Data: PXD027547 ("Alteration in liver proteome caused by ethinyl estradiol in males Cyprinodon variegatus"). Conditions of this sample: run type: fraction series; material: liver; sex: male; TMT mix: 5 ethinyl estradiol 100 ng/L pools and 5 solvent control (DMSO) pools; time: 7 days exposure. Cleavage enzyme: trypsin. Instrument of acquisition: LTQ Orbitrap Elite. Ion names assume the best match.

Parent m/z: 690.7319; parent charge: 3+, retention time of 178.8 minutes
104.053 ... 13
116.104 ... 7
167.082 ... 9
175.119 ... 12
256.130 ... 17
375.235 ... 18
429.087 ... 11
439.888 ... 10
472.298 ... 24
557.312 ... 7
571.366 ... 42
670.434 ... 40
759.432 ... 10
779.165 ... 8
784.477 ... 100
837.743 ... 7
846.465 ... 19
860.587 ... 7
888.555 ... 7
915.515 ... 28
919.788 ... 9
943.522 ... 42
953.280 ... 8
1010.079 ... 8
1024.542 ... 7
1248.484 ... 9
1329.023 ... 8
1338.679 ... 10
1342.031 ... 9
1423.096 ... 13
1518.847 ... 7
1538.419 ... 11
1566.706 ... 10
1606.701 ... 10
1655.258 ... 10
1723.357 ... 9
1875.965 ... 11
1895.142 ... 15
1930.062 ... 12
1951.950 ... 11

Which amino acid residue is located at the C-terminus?
Arginine, i.e. R.

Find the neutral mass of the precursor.
2069.174 Da [(m/z − 1.00728) × 3].

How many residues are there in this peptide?
The peptide has 17 residues.

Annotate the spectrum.
y1: 175.119
y3: 375.235
y7: 759.432
y8: 846.465
y9: 943.522
b2: 472.298
b3: 571.366
b4: 670.434
b5: 784.477
b6: 915.515
PSA internal: 256.130
immonium M: 104.053

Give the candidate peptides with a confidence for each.
1) (tmt)-IEVVNMLVPSAVVDTVR - confident, 99%

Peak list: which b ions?
b2, b3, b4, b5 and b6.

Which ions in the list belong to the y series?
y1, y3, y7, y8 and y9.

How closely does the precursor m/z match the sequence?
From the calculated m/z, 690.7325, an error of -0.9 ppm follows.

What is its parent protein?
Erlin-1 (A0A3Q2CD34), residues 91 to 107.